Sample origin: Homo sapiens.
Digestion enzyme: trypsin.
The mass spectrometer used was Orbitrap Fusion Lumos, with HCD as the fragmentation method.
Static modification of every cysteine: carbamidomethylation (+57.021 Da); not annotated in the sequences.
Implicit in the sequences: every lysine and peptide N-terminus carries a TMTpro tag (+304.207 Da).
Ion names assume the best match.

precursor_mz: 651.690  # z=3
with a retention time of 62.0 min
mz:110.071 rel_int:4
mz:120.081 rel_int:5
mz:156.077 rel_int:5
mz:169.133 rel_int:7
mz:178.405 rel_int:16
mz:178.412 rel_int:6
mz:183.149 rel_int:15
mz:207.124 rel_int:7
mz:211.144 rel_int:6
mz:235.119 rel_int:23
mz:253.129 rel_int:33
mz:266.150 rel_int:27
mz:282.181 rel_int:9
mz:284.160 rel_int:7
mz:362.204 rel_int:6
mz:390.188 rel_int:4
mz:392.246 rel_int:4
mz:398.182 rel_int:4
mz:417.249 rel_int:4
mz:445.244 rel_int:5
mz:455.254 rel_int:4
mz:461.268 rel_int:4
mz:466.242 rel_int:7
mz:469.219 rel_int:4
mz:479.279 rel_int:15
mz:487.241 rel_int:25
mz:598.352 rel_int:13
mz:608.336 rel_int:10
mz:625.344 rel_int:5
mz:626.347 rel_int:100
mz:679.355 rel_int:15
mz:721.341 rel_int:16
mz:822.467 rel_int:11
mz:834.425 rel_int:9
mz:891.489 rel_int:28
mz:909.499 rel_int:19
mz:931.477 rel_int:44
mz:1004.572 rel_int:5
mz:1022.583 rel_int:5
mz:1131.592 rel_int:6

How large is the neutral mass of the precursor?
The calculation (m/z − 1.00728) × 3 returns 1952.048 Da.

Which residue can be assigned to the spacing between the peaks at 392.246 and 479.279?
Peak-to-peak difference 87.033; matches serine (S), residue mass 87.032.

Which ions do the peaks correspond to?
156.08  y1
253.13  y2
390.19  y3
487.24  y4
721.34  y6
834.43  y7
931.48  y8
466.24  y8++
1131.59  y10
392.25  b1
479.28  b2
626.35  b3
822.47  b5
909.50  b6
1022.58  b7
235.12  y2-H2O
461.27  b2-H2O
608.34  b3-H2O
891.49  b6-H2O
1004.57  b7-H2O
598.35  a3
183.15  int LP-CO
211.14  int LP
266.15  int PVS-H2O
282.18  int PLA
284.16  int PVS
398.18  int YPH
445.24  int PLAY
469.22  int AYPH
679.36  int PLAYPH
110.07  immonium H
120.08  immonium F

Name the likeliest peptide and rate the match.
SSFPVSLPLAYPHPH, high

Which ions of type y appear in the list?
y1, y2, y3, y4, y6, y7, y8 and y10.